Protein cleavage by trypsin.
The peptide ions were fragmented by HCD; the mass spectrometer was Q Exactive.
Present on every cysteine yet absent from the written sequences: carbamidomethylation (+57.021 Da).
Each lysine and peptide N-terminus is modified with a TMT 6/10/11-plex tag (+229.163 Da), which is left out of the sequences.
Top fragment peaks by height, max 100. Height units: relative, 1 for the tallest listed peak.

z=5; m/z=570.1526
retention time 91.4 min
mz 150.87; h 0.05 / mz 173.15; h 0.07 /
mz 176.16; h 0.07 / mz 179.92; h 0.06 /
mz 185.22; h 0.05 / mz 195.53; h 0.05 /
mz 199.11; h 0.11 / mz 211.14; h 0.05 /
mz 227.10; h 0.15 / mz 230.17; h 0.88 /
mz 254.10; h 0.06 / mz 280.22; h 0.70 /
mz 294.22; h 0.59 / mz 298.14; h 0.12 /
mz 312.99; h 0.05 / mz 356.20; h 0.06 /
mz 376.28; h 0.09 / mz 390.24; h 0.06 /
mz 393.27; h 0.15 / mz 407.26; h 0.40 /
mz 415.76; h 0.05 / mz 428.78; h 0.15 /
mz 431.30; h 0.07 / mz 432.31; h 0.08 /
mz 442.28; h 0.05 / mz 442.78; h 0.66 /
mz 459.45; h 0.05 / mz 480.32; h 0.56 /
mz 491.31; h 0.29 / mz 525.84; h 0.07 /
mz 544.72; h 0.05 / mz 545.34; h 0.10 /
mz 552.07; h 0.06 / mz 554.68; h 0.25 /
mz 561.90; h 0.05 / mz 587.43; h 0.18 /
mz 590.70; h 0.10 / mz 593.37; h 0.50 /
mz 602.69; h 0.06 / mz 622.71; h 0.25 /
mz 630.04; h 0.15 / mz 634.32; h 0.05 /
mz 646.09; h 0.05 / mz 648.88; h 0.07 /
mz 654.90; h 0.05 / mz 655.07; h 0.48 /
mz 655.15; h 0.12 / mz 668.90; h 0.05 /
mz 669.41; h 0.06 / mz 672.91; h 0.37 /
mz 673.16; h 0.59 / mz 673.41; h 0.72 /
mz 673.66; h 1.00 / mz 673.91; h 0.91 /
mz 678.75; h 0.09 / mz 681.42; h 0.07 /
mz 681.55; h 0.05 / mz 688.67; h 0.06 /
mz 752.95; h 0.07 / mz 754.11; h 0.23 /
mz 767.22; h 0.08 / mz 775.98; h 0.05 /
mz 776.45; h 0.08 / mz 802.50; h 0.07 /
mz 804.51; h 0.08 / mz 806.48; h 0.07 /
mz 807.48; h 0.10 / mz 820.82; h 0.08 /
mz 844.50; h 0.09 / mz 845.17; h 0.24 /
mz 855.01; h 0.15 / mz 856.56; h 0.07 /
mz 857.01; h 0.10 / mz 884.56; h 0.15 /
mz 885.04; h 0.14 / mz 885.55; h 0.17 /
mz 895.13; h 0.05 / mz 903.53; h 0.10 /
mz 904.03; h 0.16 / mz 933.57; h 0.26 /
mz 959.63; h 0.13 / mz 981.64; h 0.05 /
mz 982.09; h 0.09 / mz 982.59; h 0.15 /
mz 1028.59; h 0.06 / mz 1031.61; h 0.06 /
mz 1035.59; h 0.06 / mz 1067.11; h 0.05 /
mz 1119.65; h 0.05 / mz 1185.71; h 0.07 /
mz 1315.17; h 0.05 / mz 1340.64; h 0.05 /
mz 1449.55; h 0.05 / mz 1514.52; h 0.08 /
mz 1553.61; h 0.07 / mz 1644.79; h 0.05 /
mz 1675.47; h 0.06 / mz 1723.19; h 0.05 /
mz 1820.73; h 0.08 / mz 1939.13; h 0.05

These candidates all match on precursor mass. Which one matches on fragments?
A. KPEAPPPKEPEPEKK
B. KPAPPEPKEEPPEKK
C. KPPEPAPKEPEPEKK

A - KPEAPPPKEPEPEKK. Matched b and y ions stand at 20 for A, 11 for B and 11 for C.

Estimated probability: 0.99
Identified fragments:
ion	m/z
tag ion	230.17
b1++	294.22
int. PEA	298.14
y1	376.28
b3++	407.26
b4++	442.78
y4++	480.32
b5++	491.31
b9+++	554.68
b1	587.43
y6++	593.37
y10+++	622.71
b11+++	630.04
y7-H2O++	648.88
y11+++	655.07
y12+++	678.75
int. PPKE	681.42
y14+++	754.11
a4	856.56
b4	884.56
y9++	885.04
y9++ iso1	885.55
y10++	933.57
y4	959.63
y11++	982.09
y11++ iso1	982.59
y6	1185.71